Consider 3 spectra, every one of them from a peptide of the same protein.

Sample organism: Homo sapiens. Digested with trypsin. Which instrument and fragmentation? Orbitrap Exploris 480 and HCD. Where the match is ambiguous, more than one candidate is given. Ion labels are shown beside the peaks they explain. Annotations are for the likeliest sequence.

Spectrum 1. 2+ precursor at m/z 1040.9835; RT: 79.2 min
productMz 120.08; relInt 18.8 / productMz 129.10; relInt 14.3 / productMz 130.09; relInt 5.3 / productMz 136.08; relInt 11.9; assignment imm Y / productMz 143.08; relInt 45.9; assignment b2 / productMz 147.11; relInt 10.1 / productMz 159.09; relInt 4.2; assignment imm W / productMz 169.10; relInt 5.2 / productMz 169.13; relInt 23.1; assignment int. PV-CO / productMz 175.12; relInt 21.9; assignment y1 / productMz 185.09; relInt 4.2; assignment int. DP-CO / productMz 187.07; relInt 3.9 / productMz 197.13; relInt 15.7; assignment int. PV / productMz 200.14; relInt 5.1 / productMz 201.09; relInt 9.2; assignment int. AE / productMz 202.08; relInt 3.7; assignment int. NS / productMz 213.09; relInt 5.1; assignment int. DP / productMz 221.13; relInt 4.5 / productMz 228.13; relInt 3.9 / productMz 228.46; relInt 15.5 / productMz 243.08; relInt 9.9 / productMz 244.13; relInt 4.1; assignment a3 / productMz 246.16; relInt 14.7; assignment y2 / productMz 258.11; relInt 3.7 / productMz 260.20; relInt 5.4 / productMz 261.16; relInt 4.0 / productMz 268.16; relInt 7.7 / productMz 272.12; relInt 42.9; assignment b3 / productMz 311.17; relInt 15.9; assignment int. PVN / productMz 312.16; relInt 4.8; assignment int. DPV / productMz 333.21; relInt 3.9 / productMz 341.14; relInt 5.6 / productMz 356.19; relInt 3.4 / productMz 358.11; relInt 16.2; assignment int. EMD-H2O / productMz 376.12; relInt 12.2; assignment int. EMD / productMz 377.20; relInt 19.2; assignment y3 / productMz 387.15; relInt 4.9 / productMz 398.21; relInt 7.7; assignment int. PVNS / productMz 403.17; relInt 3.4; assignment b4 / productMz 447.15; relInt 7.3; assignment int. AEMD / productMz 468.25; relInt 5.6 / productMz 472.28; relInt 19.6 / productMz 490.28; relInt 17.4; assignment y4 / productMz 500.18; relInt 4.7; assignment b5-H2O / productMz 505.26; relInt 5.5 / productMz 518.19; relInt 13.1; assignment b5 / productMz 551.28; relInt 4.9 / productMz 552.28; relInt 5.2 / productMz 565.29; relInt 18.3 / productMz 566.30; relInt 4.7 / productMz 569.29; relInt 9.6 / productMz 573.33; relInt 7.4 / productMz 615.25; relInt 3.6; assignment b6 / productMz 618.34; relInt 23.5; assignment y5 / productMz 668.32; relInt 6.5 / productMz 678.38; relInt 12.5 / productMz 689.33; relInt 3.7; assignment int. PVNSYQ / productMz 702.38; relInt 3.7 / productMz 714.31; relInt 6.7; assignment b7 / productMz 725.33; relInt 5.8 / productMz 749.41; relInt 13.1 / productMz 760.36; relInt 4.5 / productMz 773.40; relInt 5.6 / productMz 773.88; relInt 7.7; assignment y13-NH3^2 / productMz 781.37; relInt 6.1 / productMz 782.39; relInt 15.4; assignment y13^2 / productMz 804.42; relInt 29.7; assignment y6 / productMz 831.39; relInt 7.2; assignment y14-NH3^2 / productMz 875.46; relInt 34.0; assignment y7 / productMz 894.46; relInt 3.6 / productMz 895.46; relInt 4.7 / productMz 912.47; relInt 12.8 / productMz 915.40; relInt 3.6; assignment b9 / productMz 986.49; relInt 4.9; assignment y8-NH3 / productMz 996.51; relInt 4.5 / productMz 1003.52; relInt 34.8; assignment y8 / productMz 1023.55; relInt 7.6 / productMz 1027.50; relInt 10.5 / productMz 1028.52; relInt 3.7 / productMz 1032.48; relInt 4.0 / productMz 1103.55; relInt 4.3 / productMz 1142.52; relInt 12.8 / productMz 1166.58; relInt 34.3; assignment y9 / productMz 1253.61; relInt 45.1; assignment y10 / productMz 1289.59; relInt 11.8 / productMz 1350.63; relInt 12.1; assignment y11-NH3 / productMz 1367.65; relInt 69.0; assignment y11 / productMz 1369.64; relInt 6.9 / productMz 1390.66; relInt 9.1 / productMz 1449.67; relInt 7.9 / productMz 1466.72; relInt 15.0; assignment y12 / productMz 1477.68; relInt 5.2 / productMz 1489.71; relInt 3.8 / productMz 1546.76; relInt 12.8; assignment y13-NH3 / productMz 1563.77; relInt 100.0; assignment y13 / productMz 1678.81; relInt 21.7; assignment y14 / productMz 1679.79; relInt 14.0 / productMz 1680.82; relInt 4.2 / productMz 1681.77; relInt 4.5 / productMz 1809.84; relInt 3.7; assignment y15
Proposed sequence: AAEMDPVNSYQAWQLMAR, 99%

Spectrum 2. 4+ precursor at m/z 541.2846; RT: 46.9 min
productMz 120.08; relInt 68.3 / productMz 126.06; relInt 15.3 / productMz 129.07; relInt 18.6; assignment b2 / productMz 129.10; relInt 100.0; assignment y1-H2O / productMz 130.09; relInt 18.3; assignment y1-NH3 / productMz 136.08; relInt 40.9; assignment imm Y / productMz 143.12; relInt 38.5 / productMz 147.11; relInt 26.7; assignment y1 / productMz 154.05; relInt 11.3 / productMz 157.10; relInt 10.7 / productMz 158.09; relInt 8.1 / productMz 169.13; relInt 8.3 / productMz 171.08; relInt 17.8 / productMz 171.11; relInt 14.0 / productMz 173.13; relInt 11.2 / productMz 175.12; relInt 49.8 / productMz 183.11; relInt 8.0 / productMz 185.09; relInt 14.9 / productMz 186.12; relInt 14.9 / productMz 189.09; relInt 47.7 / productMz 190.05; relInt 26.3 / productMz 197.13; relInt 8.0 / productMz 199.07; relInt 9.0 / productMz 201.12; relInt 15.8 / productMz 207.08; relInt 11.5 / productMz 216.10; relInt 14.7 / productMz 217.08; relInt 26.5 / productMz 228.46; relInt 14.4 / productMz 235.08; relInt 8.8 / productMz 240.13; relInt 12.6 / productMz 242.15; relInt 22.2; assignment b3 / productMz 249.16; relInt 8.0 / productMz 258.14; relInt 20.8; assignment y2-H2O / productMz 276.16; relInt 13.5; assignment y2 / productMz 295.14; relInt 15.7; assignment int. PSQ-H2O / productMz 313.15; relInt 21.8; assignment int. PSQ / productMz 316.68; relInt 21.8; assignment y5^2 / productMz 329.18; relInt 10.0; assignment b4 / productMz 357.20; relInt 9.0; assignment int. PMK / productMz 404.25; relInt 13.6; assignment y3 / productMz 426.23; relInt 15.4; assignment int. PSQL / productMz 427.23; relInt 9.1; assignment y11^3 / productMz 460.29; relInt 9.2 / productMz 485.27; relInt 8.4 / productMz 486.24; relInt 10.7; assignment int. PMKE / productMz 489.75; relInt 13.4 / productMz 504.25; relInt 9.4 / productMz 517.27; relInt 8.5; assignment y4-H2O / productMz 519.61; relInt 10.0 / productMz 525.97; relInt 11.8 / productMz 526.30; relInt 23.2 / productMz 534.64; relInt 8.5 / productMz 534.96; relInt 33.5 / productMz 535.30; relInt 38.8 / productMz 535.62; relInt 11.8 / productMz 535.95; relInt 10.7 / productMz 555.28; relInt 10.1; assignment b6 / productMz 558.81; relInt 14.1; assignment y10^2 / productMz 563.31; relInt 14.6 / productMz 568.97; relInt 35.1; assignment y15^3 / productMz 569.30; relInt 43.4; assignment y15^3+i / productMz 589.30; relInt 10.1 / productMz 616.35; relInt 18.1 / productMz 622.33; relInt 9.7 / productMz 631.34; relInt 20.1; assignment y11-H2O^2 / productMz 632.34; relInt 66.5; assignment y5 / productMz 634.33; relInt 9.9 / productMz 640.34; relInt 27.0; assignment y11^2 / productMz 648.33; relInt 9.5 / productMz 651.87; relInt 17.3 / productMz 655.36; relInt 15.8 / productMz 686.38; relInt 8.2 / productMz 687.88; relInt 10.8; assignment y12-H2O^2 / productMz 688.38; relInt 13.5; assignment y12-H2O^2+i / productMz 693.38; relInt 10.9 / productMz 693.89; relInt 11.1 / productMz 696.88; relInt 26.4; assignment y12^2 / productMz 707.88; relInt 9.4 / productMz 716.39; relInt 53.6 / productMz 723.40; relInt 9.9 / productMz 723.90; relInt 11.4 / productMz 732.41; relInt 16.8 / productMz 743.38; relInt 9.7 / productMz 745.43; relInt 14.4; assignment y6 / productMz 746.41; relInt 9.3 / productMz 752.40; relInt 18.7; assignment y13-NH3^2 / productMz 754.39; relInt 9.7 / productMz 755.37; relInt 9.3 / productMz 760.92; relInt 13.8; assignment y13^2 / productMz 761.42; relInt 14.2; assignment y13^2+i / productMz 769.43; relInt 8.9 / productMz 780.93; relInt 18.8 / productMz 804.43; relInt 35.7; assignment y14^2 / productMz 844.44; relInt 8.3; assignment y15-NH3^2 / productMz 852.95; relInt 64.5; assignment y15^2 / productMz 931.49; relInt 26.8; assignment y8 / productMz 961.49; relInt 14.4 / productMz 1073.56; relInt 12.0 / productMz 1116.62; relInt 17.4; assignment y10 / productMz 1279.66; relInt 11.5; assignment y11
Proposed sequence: AGLSEPSQLYGKGELPMKEK, 99%

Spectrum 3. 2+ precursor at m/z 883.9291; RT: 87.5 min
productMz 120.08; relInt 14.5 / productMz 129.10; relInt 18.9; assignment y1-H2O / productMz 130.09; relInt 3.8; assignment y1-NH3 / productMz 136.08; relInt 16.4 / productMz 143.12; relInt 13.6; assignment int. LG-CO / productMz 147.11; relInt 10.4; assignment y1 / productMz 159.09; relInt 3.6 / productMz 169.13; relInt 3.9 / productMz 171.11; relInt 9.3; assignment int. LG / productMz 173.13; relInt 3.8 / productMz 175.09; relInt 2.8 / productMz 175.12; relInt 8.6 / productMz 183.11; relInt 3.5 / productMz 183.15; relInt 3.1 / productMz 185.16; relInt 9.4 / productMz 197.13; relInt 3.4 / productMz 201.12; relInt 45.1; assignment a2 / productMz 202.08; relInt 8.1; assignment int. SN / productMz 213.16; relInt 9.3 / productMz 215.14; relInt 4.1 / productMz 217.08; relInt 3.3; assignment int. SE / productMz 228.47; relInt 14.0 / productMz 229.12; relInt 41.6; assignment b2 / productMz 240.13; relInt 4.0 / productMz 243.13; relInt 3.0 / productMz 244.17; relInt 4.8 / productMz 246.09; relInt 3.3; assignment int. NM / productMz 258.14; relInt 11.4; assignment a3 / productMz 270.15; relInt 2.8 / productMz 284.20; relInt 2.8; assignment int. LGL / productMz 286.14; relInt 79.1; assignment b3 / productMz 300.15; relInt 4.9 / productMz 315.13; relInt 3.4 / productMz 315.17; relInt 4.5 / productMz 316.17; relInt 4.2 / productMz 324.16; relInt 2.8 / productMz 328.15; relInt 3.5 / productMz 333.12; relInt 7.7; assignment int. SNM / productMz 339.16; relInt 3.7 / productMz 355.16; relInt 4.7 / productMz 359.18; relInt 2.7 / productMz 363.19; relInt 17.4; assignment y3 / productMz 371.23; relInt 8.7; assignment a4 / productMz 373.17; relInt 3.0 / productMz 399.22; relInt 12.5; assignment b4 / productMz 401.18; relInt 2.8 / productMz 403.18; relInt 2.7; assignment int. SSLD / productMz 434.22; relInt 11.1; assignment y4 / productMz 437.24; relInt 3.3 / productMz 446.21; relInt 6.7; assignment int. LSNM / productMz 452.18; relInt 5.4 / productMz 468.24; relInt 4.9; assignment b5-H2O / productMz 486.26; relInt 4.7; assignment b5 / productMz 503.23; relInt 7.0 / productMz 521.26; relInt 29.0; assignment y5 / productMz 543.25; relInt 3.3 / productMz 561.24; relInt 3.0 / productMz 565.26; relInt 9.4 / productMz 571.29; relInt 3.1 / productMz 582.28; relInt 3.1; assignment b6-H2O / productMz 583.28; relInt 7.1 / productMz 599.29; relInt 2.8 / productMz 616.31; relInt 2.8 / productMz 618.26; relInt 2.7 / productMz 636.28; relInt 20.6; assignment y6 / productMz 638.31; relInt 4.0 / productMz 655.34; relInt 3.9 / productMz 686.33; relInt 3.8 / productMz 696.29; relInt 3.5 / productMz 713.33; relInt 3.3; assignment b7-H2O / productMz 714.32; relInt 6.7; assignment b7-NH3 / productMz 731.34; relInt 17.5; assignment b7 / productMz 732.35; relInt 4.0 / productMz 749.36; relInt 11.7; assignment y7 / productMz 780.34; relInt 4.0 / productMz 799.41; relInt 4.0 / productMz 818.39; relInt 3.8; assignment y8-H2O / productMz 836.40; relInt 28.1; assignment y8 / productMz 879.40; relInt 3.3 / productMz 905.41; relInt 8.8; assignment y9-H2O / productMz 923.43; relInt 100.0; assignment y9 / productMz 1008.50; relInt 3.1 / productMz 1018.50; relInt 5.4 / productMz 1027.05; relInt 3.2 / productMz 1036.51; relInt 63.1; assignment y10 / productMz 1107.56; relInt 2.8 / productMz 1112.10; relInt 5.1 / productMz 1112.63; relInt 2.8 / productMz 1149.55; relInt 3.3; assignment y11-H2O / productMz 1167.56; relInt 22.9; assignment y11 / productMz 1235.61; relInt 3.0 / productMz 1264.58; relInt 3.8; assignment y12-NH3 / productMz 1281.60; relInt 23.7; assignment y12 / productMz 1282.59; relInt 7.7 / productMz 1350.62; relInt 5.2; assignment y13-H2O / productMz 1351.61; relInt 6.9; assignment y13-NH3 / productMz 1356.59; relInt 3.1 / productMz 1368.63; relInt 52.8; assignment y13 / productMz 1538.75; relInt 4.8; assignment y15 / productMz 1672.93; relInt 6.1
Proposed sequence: DLGLSNMISSLDSASEK, 99%

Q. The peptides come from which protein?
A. Zinc finger protein 536 (ZNF536, O15090).

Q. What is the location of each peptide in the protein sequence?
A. AGLSEPSQLYGKGELPMKEK (444-463), AAEMDPVNSYQAWQLMAR (512-529), DLGLSNMISSLDSASEK (1062-1078).

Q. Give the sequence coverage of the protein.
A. 55 of 1300 residues covered (4%).